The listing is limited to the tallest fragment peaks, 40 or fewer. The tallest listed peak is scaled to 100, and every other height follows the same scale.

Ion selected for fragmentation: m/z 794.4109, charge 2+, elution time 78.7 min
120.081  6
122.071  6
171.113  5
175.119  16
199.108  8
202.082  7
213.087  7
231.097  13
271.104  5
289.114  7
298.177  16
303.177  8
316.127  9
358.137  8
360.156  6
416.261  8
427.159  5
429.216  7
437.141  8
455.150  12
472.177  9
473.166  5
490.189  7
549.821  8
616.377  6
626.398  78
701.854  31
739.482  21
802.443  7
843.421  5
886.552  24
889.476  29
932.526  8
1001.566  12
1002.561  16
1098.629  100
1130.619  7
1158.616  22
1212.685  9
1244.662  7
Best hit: SSGGSNPDFLPLLQR
Probability: 99%
Runners-up: none
Modified residues: none | Molecular formula: C69H110N20O23 | Explained intensity: 59% | Backbone bonds with an ion: 8 of 14 | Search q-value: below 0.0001 | Protein: Cell division topological specificity factor (minE, A1BB78) | Protein positions: 30-44 | Protein's organism: Paracoccus denitrificans | Stretches of unproven order: S1-G4, S5-N6, P7-D8, P11-L12
Peak assignments: 120.081 immonium F, 175.119 y(1), 202.082 internal SN, 213.087 internal PD, 271.104 b(4)-18, 289.114 b(4), 303.177 y(2), 316.127 internal GGSN, 358.137 b(5)-18, 360.156 internal PDF, 416.261 y(3), 472.177 b(6)-18, 473.166 b(6)-17, 490.189 b(6), 549.821 y(9)^2, 626.398 y(5), 739.482 y(6), 886.552 y(7), 1098.629 y(9)
Another precursor seems to contribute: TPVMPEPIFITGER, 2+, precursor 793.92. Ions: 199.108 b(2), 298.177 b(3), 429.216 b(4), 932.526 y(8), 1158.616 y(10)

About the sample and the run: Organism of origin: Paracoccus denitrificans SD1. Experimental condition: material: cells. Protein cleavage by trypsin. Instrument: Orbitrap Exploris 480, HCD.